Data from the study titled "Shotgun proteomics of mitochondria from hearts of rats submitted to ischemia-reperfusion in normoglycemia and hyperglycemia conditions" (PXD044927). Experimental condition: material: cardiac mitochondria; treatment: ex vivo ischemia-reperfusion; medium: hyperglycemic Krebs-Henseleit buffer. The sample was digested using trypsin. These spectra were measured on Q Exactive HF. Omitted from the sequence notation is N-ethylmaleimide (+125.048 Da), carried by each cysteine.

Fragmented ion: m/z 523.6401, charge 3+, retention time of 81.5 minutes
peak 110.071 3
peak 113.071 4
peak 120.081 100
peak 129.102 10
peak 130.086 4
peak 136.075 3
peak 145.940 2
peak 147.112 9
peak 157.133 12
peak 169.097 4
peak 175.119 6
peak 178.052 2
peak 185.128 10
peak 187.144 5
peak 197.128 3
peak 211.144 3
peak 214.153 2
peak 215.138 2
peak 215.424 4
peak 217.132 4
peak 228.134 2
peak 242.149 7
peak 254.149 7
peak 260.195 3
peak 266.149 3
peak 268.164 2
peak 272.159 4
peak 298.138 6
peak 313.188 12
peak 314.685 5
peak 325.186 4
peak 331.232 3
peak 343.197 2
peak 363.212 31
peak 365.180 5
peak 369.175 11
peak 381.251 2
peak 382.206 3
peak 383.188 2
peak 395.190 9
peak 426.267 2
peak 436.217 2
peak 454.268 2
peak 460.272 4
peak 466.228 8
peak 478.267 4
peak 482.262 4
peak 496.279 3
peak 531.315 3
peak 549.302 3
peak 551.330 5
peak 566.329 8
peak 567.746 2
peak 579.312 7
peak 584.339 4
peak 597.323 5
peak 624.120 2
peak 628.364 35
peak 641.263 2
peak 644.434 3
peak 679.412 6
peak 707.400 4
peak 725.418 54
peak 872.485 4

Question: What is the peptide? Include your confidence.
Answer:
* ALQLGTLFPPAEALK	99%

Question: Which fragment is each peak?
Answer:
- 120.081: immonium F
- 129.102: y1-H2O
- 130.086: y1-NH3
- 147.112: y1
- 157.133: a2
- 169.097: internal PA
- 185.128: b2
- 187.144: internal TL-CO
- 197.128: internal TL-H2O
- 214.153: internal LQ-CO
- 215.138: internal TL
- 242.149: internal LQ
- 254.149: internal LGT-H2O
- 260.195: y2
- 266.149: internal PPA
- 272.159: internal LGT
- 298.138: internal PAE
- 313.188: b3
- 314.685: y6^2
- 331.232: y3
- 363.212: y7^2
- 369.175: internal PAEA
- 395.190: internal PPAE
- 426.267: b4
- 460.272: y4
- 466.228: internal PPAEA
- 482.262: internal PAEAL
- 531.315: y5
- 566.329: b6-H2O
- 579.312: internal PPAEAL
- 584.339: b6
- 628.364: y6
- 679.412: b7-H2O
- 707.400: y7-H2O
- 725.418: y7
- 872.485: y8